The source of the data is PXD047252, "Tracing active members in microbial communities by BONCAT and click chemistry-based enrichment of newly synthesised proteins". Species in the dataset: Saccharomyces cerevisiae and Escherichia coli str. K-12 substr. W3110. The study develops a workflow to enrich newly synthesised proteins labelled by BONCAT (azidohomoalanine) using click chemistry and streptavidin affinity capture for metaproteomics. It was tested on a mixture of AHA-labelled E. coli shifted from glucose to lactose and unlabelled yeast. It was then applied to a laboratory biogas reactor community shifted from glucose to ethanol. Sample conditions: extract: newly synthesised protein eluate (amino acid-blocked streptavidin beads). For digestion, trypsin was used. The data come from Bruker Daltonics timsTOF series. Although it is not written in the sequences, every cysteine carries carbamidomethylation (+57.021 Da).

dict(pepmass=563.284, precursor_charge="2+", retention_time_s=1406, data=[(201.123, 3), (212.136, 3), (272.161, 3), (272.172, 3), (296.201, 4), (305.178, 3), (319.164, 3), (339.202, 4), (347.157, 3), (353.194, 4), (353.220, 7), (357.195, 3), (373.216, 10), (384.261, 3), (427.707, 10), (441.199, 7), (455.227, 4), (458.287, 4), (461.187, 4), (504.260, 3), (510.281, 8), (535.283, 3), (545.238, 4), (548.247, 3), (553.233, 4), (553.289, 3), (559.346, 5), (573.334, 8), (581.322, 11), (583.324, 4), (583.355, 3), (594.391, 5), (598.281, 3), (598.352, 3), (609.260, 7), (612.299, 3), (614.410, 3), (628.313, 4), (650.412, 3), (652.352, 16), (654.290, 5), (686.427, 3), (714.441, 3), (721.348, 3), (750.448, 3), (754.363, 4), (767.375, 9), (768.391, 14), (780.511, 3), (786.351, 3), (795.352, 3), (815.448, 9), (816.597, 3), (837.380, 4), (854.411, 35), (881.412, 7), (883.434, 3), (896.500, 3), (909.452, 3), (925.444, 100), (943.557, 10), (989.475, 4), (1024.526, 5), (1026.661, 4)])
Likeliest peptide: TVASDAAHTPR - 99%
Molecular formula: C46H76N16O17
Calculated mass: 1124.5574 Da
Explained intensity: 51%
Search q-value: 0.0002
Precursor neutral mass: 1124.553 Da
Termini: one end was not made by the enzyme
Order not fixed by the main ion series: P10-R11
Fragment assignments:
925.444 y9
854.411 b9
652.352 y6
581.322 y5
427.707 b9++
373.216 y3
767.375 y7
510.281 y4
1024.526 y10
837.380 y8-NH3
272.172 y2
598.281 b7-H2O
201.123 b2
272.161 b3